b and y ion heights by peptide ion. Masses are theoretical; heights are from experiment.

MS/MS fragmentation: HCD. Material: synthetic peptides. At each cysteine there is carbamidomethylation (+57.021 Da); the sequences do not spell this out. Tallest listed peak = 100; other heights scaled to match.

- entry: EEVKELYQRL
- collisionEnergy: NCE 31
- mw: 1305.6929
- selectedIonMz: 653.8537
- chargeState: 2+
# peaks
Mz 132.102 Int 3 "y1"
Mz 259.092 Int 54 "b2"
Mz 288.203 Int 6 "y2"
Mz 358.161 Int 7 "b3"
Mz 416.262 Int 13 "y3"
Mz 475.277 Int 24 "y7++"
Mz 524.811 Int 32 "y8++"
Mz 579.325 Int 38 "y4"
Mz 588.306 Int 21 "b9++"
Mz 615.298 Int 7 "b5"
Mz 692.409 Int 58 "y5"
Mz 821.452 Int 100 "y6"
Mz 949.547 Int 60 "y7"
Mz 1048.615 Int 14 "y8"

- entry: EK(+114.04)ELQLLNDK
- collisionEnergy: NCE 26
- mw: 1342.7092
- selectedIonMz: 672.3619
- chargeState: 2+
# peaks
Mz 147.113 Int 16 "y1"
Mz 262.140 Int 22 "y2"
Mz 372.188 Int 30 "b2"
Mz 376.183 Int 78 "y3"
Mz 489.267 Int 65 "y4"
Mz 501.230 Int 12 "b3"
Mz 602.351 Int 72 "y5"
Mz 607.841 Int 15 "y9++"
Mz 730.409 Int 50 "y6"
Mz 742.373 Int 11 "b5"
Mz 843.493 Int 56 "y7"
Mz 855.457 Int 12 "b6"
Mz 968.541 Int 15 "b7"
Mz 972.536 Int 100 "y8"
Mz 1082.584 Int 7 "b8"
Mz 1197.611 Int 8 "b9"

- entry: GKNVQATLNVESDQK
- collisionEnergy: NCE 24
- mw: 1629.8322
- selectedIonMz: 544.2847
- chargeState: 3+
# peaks
Mz 147.113 Int 5 "y1"
Mz 186.124 Int 17 "b2"
Mz 264.150 Int 4 "b5++"
Mz 275.171 Int 14 "y2"
Mz 299.669 Int 3 "b6++"
Mz 300.167 Int 1 "b3"
Mz 303.640 Int 1 "y5++"
Mz 350.193 Int 14 "b7++"
Mz 353.174 Int 11 "y6++"
Mz 390.198 Int 6 "y3"
Mz 399.235 Int 10 "b4"
Mz 406.735 Int 7 "b8++"
Mz 410.196 Int 7 "y7++"
Mz 463.756 Int 16 "b9++"
Mz 466.738 Int 7 "y8++"
Mz 477.230 Int 48 "y4"
Mz 513.291 Int 23 "b10++"
Mz 517.262 Int 6 "y9++"
Mz 527.294 Int 15 "b5"
Mz 552.780 Int 5 "y10++"
Mz 577.812 Int 2 "b11++"
Mz 598.331 Int 16 "b6"
Mz 606.273 Int 100 "y5"
Mz 616.810 Int 2 "y11++"
Mz 666.344 Int 1 "y12++"
Mz 678.841 Int 1 "b13++"
Mz 699.378 Int 27 "b7"
Mz 705.341 Int 44 "y6"
Mz 812.462 Int 18 "b8"
Mz 819.384 Int 71 "y7"
Mz 926.505 Int 26 "b9"
Mz 932.468 Int 13 "y8"
Mz 1025.574 Int 3 "b10"
Mz 1033.516 Int 4 "y9"
Mz 1104.553 Int 2 "y10"

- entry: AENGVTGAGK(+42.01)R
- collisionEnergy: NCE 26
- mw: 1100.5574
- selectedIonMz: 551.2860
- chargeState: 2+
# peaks
Mz 175.119 Int 3 "y1"
Mz 201.087 Int 14 "b2"
Mz 315.130 Int 6 "b3"
Mz 345.224 Int 1 "y2"
Mz 372.151 Int 10 "b4"
Mz 402.246 Int 11 "y3"
Mz 451.246 Int 8 "y9++"
Mz 471.220 Int 10 "b5"
Mz 473.283 Int 5 "y4"
Mz 515.767 Int 1 "y10++"
Mz 530.305 Int 36 "y5"
Mz 572.267 Int 4 "b6"
Mz 631.352 Int 100 "y6"
Mz 700.326 Int 1 "b8"
Mz 730.421 Int 10 "y7"
Mz 787.442 Int 17 "y8"
Mz 901.485 Int 17 "y9"

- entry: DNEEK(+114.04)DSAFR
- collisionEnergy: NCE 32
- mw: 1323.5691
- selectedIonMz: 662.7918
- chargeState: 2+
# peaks
Mz 175.119 Int 18 "y1"
Mz 230.077 Int 42 "b2"
Mz 322.187 Int 18 "y2"
Mz 359.120 Int 19 "b3"
Mz 393.224 Int 15 "y3"
Mz 419.214 Int 5 "y6++"
Mz 480.257 Int 54 "y4"
Mz 483.736 Int 2 "y7++"
Mz 488.162 Int 5 "b4"
Mz 548.257 Int 9 "y8++"
Mz 595.283 Int 100 "y5"
Mz 605.278 Int 8 "y9++"
Mz 730.300 Int 2 "b5"
Mz 837.421 Int 57 "y6"
Mz 845.327 Int 2 "b6"
Mz 966.464 Int 54 "y7"
Mz 1095.506 Int 26 "y8"

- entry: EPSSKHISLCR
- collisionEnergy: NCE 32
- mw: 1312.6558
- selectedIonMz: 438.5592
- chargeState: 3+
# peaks
Mz 175.119 Int 11 "y1"
Mz 335.150 Int 9 "y2"
Mz 393.208 Int 22 "y6++"
Mz 448.234 Int 19 "y3"
Mz 457.255 Int 4 "y7++"
Mz 500.771 Int 7 "y8++"
Mz 535.266 Int 100 "y4"
Mz 544.287 Int 21 "y9++"
Mz 592.814 Int 3 "y10++"
Mz 648.350 Int 31 "y5"
Mz 785.409 Int 13 "y6"

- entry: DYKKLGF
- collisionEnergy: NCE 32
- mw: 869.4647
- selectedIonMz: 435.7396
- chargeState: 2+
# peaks
Mz 166.086 Int 55 "y1"
Mz 223.108 Int 34 "y2"
Mz 279.098 Int 4 "b2"
Mz 296.694 Int 4 "y5++"
Mz 336.192 Int 6 "y3"
Mz 353.200 Int 2 "b6++"
Mz 378.226 Int 89 "y6++"
Mz 407.193 Int 2 "b3"
Mz 464.287 Int 54 "y4"
Mz 535.287 Int 6 "b4"
Mz 592.382 Int 100 "y5"
Mz 648.372 Int 8 "b5"
Mz 705.393 Int 5 "b6"
Mz 755.445 Int 4 "y6"

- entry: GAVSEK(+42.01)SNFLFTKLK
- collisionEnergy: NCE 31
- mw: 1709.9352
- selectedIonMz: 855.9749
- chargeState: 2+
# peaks
Mz 129.066 Int 5 "b2"
Mz 147.113 Int 17 "y1"
Mz 228.134 Int 26 "b3"
Mz 260.197 Int 30 "y2"
Mz 315.166 Int 20 "b4"
Mz 388.292 Int 19 "y3"
Mz 444.209 Int 9 "b5"
Mz 489.340 Int 33 "y4"
Mz 614.314 Int 10 "b6"
Mz 634.374 Int 25 "y10++"
Mz 636.408 Int 55 "y5"
Mz 698.895 Int 14 "y11++"
Mz 742.411 Int 64 "y12++"
Mz 749.492 Int 24 "y6"
Mz 782.922 Int 3 "b14++"
Mz 791.946 Int 27 "y13++"
Mz 827.464 Int 4 "y14++"
Mz 896.560 Int 15 "y7"
Mz 962.458 Int 4 "b9"
Mz 1010.603 Int 33 "y8"
Mz 1097.635 Int 100 "y9"
Mz 1267.741 Int 51 "y10"
Mz 1396.783 Int 21 "y11"
Mz 1483.816 Int 52 "y12"